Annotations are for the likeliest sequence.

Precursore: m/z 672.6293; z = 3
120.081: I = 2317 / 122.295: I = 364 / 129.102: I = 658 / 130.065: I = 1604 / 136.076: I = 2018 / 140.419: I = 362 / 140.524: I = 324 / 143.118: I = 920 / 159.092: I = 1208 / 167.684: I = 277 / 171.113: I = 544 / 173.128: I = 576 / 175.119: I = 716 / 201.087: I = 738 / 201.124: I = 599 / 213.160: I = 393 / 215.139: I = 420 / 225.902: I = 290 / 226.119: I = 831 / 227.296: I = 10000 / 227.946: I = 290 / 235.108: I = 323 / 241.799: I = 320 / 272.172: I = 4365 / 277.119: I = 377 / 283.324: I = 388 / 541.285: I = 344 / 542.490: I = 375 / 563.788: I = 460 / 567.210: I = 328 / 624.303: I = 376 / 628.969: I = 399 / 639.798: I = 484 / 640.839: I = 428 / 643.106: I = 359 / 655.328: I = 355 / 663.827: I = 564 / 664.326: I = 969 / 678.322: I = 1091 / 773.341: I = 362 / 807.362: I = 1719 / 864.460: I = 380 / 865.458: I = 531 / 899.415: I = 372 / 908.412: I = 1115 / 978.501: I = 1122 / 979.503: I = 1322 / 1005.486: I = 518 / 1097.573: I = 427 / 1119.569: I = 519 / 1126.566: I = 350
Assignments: {"175.119": "y1 +R", "272.172": "y2 +P", "678.322": "y5 +YQD", "807.362": "y6 +E", "908.412": "y7 +T", "171.113": "b2 +VA", "143.118": "a2", "136.076": "imm. Y", "159.092": "imm. W"}
First choice: VAYSNDSANWTEYQDPR
P(correct): 90%
Lower-ranked matches: none
Modifications: none | Formula: C87H122N24O32 | Theoretical neutral mass: 2014.8657 Da | Precursor error: +0.2 ppm | Backbone bonds with an ion: 6 of 16 | From protein: Lactadherin (MFGE8, Q08431) | Location: 321-337 | Organism: Homo sapiens | Residues the ladder does not order: V1-A2, Y3-W10, Y13-D15

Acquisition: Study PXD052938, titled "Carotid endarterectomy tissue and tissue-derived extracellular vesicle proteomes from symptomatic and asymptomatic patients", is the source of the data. The material is from Homo sapiens. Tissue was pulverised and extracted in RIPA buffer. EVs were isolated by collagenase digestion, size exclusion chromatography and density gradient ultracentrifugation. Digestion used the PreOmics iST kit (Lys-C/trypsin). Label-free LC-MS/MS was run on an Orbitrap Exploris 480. enzyme=trypsin. Instrument: Orbitrap Exploris 480; fragmentation: HCD.